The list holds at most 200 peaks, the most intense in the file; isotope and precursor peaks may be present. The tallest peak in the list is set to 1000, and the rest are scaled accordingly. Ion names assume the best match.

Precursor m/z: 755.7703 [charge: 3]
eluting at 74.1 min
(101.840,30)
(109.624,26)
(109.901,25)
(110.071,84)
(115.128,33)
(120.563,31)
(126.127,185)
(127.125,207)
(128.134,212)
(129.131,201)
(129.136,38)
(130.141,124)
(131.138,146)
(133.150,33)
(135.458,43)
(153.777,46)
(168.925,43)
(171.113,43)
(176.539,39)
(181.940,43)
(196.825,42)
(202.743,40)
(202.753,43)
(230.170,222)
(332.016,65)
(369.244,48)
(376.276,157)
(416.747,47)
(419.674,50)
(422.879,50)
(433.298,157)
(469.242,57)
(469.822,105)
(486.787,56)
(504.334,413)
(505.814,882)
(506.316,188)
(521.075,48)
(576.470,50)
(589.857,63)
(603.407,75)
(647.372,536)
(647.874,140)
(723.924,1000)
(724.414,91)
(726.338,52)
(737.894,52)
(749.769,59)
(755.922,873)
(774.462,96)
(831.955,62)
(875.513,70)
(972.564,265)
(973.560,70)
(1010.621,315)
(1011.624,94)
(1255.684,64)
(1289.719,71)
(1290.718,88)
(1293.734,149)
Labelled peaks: 376.28 y1 +K[+229.1629] | 433.30 y2 +G | 504.33 y3 +A | 603.41 y4 +V | 774.46 y6 +GN | 875.51 y7 +T | 972.56 y8 +P | 486.79 y8^2 | 1255.68 y11 +PAD | 1010.62 b7 | 505.81 b7^2 | 589.86 b9^2 +PA | 1293.73 b10 +D | 647.37 b10^2 | 831.96 b14^2 | 749.77 precursor-H2O^3 | 171.11 int. VA | 469.24 int. PTGNV | 230.17 whole tag | 126.13 tag reporter | 127.13 tag reporter | 128.13 tag reporter | 129.13 tag reporter | 129.14 tag reporter | 130.14 tag reporter | 131.14 tag reporter | 506.32 b7^2 isotope | 647.87 b10^2 isotope | 973.56 y8 isotope | 1011.62 b7 isotope
Best candidate: [+229.1629]-SRPVILDPADPTGNVAGK[+229.1629] 99%
PTMs: a TMT 6/10/11-plex tag on the N-terminus and a TMT 6/10/11-plex tag on K18; Formula: C94[13C]8H171N25[15N]2O30; Precursor error: -0.2 ppm; Bonds covered: 9 of 17; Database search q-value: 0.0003; Organism: Felis catus; Observed mass: 2264.289 Da; Order taken from the database: S1-D7, P8-A9, G13-N14

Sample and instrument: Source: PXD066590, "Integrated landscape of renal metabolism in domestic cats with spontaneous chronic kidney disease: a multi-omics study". Sample species: Felis catus. Recorded for this sample: material: kidney medulla. The digest was prepared with trypsin. The spectra were recorded on Orbitrap Fusion Lumos.